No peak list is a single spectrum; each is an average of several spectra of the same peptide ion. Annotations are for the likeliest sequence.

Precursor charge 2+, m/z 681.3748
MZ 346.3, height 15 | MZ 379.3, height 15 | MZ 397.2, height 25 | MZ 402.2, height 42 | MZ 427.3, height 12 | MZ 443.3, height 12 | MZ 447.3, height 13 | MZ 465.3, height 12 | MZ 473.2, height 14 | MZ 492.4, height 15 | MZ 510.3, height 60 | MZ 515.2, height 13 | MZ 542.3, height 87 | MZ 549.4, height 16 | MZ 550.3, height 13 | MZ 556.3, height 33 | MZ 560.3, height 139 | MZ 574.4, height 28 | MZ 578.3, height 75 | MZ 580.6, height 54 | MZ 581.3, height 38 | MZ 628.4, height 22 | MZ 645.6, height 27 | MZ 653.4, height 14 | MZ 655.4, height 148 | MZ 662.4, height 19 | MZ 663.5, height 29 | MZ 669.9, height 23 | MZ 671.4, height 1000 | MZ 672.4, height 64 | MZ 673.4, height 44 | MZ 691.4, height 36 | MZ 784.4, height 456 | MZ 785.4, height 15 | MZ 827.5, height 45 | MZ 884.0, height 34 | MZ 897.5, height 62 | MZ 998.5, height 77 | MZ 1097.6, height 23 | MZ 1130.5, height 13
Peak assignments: 402.2 is y4, 556.3 is y6-H2O, 560.3 is b5-H2O, 574.4 is y6, 578.3 is b5, 671.4 is y7, 691.4 is b6, 784.4 is y8, 785.4 is y8 isotope, 827.5 is b8-H2O, 897.5 is y9, 998.5 is y10, 1097.6 is y11
ID: YTVTLIPGDGIGR
Probability correct: 0.99
Also possible: n/a
PTMs: none | Formula: C61H100N16O19 | Calculated monoisotopic mass: 1360.7351 Da | Matched intensity: 70% | Bond coverage: 7 of 12 | Source protein: Isocitrate dehydrogenase [NAD] subunit 1, mitochondrial (idh1, O13696) | Protein positions: 21-33 | Taxon: Schizosaccharomyces pombe | Stretches of unproven order: Y1-T2, G8-D9, G10-R13

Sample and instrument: The specimen is from Schizosaccharomyces pombe. Note that fragmentation was by CID. The fragment scans are low resolution (about ±0.5 m/z).